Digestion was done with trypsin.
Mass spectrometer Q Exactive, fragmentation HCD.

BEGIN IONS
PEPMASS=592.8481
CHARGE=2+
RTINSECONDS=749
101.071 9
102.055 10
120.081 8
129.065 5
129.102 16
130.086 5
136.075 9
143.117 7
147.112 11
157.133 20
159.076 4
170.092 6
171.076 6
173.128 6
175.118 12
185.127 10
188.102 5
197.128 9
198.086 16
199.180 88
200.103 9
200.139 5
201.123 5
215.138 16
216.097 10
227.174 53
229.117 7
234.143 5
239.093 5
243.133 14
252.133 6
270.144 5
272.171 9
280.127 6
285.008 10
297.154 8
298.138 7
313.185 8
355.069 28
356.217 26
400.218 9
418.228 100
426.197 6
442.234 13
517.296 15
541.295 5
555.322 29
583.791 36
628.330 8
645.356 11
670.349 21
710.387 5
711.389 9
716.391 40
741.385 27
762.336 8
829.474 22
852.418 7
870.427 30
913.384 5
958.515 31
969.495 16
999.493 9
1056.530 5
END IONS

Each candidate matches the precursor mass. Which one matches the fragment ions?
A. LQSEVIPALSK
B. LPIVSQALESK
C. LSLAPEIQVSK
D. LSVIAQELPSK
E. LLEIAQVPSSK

E = LLEIAQVPSSK. Matched fragment ions of the b and y series: 2 for A, 2 for B, 3 for C, 3 for D and 10 for E.

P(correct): 99%
Fragment annotation:
m/z 147.11: y1+
m/z 234.14: y2+
m/z 418.23: y4+
m/z 517.30: y5+
m/z 645.36: y6+
m/z 716.39: y7+
m/z 829.47: y8+
m/z 958.52: y9+
m/z 227.17: b2+
m/z 356.22: b3+
m/z 129.10: y1-H2O+
m/z 130.09: y1-NH3+
m/z 400.22: y4-H2O+
m/z 628.33: y6-NH3+
m/z 199.18: a2+
m/z 157.13: internal-IA-CO
m/z 185.13: internal-IA
m/z 197.13: internal-VP
m/z 200.10: internal-AQ
m/z 215.14: internal-LE-CO
m/z 243.13: internal-LE
m/z 313.19: internal-IAQ
m/z 101.07: Q immonium
m/z 102.06: E immonium